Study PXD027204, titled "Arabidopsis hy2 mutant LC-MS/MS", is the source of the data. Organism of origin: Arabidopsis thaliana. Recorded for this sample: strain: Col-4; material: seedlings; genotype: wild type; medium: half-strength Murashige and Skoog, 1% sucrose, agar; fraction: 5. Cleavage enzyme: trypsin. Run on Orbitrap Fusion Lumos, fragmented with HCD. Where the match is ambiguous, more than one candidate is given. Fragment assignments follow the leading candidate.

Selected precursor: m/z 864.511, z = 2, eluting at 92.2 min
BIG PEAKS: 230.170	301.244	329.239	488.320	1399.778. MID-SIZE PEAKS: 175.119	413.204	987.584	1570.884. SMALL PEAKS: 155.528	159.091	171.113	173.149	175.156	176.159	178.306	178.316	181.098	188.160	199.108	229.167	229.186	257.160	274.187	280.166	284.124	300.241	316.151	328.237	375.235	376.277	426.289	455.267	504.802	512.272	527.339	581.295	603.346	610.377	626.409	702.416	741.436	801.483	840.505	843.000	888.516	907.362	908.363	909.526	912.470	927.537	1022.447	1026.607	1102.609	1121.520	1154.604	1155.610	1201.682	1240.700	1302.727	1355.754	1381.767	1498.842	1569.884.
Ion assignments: 175.119: y1 +R; 274.187: y2 +V; 375.235: y3 +T; 488.320: y4 +L; 603.346: y5 +D; 702.416: y6 +V; 801.483: y7 +V; 888.516: y8 +S; 987.584: y9 +V; 1102.609: y10 +D; 1201.682: y11 +V; 1302.727: y12 +T; 1399.778: y13 +P; 329.239: b1 +[TMT6plex]-V; 426.289: b2 +P; 527.339: b3 +T; 626.409: b4 +V; 741.436: b5 +D; 840.505: b6 +V; 927.537: b7 +S; 1026.607: b8 +V; 1240.700: b10 +VD; 257.160: y2-NH3; 1381.767: y13-H2O; 909.526: b7-H2O; 301.244: a1; 171.113: internal-PT-CO; 181.098: internal-PT-H2O; 199.108: internal-PT; 316.151: internal-TVD; 413.204: internal-PTVD; 512.272: internal-PTVDV; 230.170: cleaved tag
Best match: [TMT6plex]-VPTVDVSVVDLTVR
Probability: 99%
Formula: C74[13C]4H135N18[15N]O24
Intensity explained: 81%
Bond coverage: 13 of 13
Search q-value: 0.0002
Order not shown by the fragments: none